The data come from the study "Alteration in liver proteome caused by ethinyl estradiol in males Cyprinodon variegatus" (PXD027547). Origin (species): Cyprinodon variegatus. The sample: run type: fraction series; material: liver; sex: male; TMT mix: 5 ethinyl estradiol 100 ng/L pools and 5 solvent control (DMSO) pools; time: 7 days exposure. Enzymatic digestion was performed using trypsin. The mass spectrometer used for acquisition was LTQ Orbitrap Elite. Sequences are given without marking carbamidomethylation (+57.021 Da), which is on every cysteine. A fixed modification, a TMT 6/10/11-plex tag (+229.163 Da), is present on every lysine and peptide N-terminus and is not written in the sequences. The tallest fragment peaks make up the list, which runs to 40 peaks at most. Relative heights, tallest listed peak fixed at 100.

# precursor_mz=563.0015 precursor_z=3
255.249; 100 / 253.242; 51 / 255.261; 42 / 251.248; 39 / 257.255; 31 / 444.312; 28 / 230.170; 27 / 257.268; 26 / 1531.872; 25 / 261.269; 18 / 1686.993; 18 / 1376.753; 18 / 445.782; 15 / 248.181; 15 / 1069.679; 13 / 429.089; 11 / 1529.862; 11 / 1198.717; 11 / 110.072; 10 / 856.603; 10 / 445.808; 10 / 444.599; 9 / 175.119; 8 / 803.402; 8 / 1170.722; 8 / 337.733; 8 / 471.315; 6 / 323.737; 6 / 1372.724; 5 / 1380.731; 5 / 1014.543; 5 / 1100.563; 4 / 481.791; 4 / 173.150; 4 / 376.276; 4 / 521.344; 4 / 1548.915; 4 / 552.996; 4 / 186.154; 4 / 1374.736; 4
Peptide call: KSPIGQEINSR
Probability: 0.90
Modified residues: only the fixed ones
Molecular formula: C67[13C]8H129N19[15N]2O22
Share of listed intensity explained: 18%
Backbone bonds with an ion: 7 of 10
Measured neutral mass: 1685.983 Da
Stretches of unproven order: P3-I4, I8-S10
Explained peaks:
230.170: whole tag
1686.993: precursor
1069.679: b6
1198.717: b7
175.119: y1
803.402: y7
1170.722: a7
337.733: b2(2+)
471.315: b5(2+)
1100.563: y10